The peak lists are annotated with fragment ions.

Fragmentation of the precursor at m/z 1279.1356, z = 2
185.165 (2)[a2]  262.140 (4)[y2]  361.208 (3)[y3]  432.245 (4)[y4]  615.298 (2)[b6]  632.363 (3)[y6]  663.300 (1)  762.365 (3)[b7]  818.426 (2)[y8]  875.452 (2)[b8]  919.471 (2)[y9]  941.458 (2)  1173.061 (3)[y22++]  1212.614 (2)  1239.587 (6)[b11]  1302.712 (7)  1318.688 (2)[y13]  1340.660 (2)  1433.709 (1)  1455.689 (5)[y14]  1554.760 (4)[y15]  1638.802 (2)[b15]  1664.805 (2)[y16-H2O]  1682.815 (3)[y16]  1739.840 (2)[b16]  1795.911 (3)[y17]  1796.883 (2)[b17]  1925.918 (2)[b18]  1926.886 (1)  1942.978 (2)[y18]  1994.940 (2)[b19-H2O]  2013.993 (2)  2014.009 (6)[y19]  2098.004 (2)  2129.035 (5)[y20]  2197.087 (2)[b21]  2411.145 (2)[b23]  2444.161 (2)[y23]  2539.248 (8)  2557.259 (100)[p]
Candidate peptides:
1. IVTDDAFLQVDQSALTGESLAVDK with a sodium ion in place of a proton (+21.982 Da); the site is not settled	90%
Source protein: Plasma membrane ATPase (SMACR_02399, A0A8S8ZI81) | Protein positions: 218-241

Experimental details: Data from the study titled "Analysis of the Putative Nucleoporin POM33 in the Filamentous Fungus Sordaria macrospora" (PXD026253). Sample origin: Sordaria macrospora. Conditions of this sample: material: mycelium; medium: biomalt maize medium (BMM), liquid; time: 3 days growth; extract: anti-TagRFP-T pulldown, in-gel tryptic digest. Cleaved with trypsin. Instrument of acquisition: Q Exactive HF. Multiply charged fragments may be listed at their singly charged m/z, since the data were charge-deconvoluted.